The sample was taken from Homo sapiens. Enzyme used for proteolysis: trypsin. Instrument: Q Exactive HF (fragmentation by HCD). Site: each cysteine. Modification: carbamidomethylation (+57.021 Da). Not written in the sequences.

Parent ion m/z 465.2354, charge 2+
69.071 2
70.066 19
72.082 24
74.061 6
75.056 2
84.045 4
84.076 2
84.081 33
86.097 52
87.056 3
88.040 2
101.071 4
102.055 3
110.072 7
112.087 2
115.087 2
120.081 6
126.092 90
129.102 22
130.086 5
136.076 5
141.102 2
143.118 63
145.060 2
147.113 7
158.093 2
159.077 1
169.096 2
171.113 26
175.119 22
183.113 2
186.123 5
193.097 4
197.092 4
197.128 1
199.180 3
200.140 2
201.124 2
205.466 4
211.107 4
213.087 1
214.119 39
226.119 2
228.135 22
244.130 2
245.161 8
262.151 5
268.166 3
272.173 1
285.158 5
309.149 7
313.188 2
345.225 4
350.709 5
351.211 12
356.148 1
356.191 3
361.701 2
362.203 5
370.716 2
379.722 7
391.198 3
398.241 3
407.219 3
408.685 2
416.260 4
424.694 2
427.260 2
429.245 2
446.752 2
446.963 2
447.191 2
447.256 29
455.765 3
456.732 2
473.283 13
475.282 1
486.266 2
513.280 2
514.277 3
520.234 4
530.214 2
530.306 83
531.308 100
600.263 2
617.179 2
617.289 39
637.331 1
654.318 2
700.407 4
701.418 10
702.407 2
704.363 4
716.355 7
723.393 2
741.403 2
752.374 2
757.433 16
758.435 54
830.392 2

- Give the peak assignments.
  175.119 = y1 +R; 262.151 = y2 +S; 391.198 = y3 +E; 520.234 = y4 +E; 617.289 = y5 +P; 309.149 = y5^2+; 716.355 = y6 +V; 830.392 = y7 +N; 214.119 = b2 +VN; 313.188 = b3 +V; 158.093 = y1-NH3; 600.263 = y5-NH3; 197.092 = b2-NH3; 186.123 = a2; 456.732 = prec-NH3^2+; 70.066 = immonium P; 72.082 = immonium V; 84.045 = immonium E-H2O; 87.056 = immonium N; 102.055 = immonium E; 112.087 = immonium R-NH3

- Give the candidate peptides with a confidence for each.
  1. VNVPEESR (prob. 0.90)

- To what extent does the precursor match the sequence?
  Against the calculated m/z of 465.2380, the error is -5.5 ppm.

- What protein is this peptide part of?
  Gamma-adducin (ADD3, Q9UEY8), residues 449 to 456.